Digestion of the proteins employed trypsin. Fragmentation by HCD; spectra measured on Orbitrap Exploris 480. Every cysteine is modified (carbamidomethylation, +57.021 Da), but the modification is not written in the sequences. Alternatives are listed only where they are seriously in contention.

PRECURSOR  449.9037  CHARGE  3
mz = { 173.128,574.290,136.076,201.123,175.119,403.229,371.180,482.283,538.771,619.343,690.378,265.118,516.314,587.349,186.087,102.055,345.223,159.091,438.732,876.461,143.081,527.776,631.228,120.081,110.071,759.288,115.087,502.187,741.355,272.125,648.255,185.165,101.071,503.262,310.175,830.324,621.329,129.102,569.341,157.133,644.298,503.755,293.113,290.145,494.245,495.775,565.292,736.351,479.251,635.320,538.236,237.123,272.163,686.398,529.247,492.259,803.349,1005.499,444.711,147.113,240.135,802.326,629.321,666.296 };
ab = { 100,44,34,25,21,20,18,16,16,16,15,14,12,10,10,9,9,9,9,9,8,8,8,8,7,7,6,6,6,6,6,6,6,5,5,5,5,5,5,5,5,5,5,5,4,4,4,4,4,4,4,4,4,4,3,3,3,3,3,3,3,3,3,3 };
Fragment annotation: y1 +R (175.119), y3 +GI (345.223), y4 +H (482.283), y5 +H (619.343), y5++ (310.175), y6 +A (690.378), y7 +W (876.461), y7++ (438.732), y8 +E (1005.499), y9++ +A (538.771), y10++ +A (574.290), b2 +SL (201.123), b3 +A (272.163), y8-H2O++ (494.245), a2 (173.128), AA-CO internal (115.087), AA internal (143.081), AAE internal (272.125), E immonium (102.055), H immonium (110.071), W immonium (159.091)
Interpretation: SLAAEWAHHGIR
Chance of being right: 0.99
Also possible: n/a
Mods: none; Formula: C60H90N20O16; Monoisotopic mass: 1346.6844 Da; Error: +3.6 ppm; Matched intensity: 54%; Bond coverage: 9 of 11; Neutral mass: 1346.689 Da
Looks chimeric with: DRDDEQAILDR (3+, m/z 449.22): y2 (290.145), y3 (403.229), b4 (502.187), y4 (516.314), y5 (587.349), b5 (631.228), b6 (759.288), b7 (830.324)